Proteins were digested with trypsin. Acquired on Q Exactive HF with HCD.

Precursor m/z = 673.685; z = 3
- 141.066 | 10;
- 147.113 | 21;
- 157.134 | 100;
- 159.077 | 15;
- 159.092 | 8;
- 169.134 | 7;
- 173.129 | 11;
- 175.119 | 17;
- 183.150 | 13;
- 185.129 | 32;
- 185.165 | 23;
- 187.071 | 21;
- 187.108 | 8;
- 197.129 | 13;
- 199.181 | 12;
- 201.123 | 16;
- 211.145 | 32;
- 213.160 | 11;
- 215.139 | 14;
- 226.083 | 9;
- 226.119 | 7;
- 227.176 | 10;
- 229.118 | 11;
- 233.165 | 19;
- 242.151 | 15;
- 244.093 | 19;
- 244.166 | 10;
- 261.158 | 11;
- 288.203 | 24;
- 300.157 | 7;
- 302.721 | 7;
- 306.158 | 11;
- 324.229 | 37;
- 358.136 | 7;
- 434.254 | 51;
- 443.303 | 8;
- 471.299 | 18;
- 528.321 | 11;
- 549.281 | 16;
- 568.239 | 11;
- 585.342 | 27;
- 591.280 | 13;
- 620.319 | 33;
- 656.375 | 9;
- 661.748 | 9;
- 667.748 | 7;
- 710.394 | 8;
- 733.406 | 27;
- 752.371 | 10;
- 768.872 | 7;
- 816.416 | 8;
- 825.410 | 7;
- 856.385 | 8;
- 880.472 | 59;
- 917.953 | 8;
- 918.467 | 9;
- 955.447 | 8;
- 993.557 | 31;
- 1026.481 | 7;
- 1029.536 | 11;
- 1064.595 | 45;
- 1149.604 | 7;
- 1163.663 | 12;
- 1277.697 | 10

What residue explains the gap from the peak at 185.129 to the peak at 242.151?
A gap of 57.022 fits glycine (G), residue mass 57.021.

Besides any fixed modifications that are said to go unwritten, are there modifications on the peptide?
Modifications to report: none.

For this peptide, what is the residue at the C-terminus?
Lysine (K)

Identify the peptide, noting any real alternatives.
AIGEQNENVAIFLADMRK (almost certain, 99%)

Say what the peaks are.
147.113  y1
157.134  a2
159.077  int GE-28
185.129  b2
187.071  int GE
226.083  int NE-18
233.165  int IF-28
242.151  b3
244.093  int NE
261.158  int IF
300.157  int IGE
358.136  int NEN
434.254  y3
549.281  y4
620.319  y5
733.406  y6
816.416  y14-17^2
856.385  b8
880.472  y7
917.953  y16^2
955.447  b9
993.557  y8
1026.481  b10
1064.595  y9
1163.663  y10
1277.697  y11

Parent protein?
Coiled-coil domain-containing protein 51 (CELE_ZC477.3, H2KZ70, Caenorhabditis elegans), residues 200 to 217.

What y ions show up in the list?
y1, y3, y4, y5, y6, y7, y8, y9, y10, y11 and y16.

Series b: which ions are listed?
b2, b3, b8, b9 and b10.